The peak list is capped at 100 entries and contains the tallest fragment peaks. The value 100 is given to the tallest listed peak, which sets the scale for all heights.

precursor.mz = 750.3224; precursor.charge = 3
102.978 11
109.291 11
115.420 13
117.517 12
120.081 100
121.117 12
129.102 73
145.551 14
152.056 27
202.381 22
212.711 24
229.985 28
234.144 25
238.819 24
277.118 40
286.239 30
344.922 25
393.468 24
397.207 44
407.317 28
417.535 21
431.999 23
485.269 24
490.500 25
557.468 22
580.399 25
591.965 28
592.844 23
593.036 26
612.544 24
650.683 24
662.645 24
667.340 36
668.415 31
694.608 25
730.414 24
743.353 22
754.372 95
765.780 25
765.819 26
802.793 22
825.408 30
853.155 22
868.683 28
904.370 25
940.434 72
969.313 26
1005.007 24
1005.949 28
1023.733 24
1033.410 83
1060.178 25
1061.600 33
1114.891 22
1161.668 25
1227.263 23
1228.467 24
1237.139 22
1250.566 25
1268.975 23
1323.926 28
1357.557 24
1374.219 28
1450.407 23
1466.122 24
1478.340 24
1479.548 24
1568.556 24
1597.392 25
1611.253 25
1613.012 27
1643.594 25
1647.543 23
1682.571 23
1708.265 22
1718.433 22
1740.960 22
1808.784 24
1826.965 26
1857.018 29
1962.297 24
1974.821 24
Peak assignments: 234.144 is y2; 397.207 is y3; 667.340 is y6; 754.372 is y7; 825.408 is y8; 940.434 is y9; 904.370 is b8; 1033.410 is b9; 129.102 is y1-H2O; 120.081 is imm(F)
What it could be:
1. GDFKPDDEEFEDASGNVYSK (confidence 90%)
Molecular formula: C97H137N23O39; Monoisotopic mass: 2247.9444 Da; Explained intensity: 25%; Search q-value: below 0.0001; Precursor neutral mass: 2247.945 Da; Order not shown by the fragments: G1-E8, F10-E11, G15-V17, S19-K20

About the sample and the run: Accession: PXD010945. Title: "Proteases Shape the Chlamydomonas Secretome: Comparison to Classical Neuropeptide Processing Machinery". The biological material was derived from Chlamydomonas reinhardtii. Recorded for this sample: material: soluble secretome of mating gametes; extract: SDS-PAGE gel slice, tryptic digest. Peptides were produced with trypsin as the protease. Analysis was carried out on Orbitrap Fusion.